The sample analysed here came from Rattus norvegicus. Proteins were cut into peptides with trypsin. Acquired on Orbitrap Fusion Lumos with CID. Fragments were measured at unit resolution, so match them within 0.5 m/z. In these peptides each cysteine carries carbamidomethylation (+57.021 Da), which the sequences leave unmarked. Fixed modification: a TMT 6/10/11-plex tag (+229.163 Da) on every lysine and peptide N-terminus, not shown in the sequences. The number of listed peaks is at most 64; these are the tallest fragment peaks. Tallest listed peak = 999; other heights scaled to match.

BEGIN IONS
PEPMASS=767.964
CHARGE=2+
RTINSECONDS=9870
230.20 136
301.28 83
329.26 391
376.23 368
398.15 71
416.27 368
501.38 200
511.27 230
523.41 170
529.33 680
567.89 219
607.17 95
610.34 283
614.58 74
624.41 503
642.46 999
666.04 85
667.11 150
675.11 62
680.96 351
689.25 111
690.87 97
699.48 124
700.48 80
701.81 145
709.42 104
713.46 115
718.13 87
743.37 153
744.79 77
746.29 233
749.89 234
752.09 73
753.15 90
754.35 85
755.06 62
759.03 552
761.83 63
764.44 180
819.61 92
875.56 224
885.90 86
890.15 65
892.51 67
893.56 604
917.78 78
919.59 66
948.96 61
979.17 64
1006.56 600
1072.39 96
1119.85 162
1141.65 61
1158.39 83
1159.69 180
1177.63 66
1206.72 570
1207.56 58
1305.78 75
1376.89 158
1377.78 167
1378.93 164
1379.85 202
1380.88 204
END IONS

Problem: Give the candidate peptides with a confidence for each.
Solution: VSIIEPGSFK
Confidence: high, 99%

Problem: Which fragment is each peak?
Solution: 642.46 b4, 529.33 b3, 893.56 y6, 1006.56 y7, 1206.72 y9, 759.03 parent-H2O^2, 624.41 b4-H2O, 329.26 b1, 416.27 b2, 376.23 y1, 610.34 y3, 511.27 b3-H2O, 875.56 y6-H2O, 501.38 a3, 1159.69 b9, 764.44 y5, 523.41 y2, 301.28 a1, 614.58 a4, 398.15 b2-H2O, 1141.65 b9-H2O, 1207.56 y9 M+1

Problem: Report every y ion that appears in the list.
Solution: y1, y2, y3, y5, y6, y7 and y9.

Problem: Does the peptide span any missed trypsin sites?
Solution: No missed sites.

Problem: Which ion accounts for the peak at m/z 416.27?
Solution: You are looking at b2 at m/z 416.27, which corresponds to the first 2 residues (VS), charge 1+.

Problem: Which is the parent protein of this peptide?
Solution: 17-beta-hydroxysteroid dehydrogenase type 6 (Hsd17b6, O54753), residues 201 to 210; it is shared, with other genes numbering 2.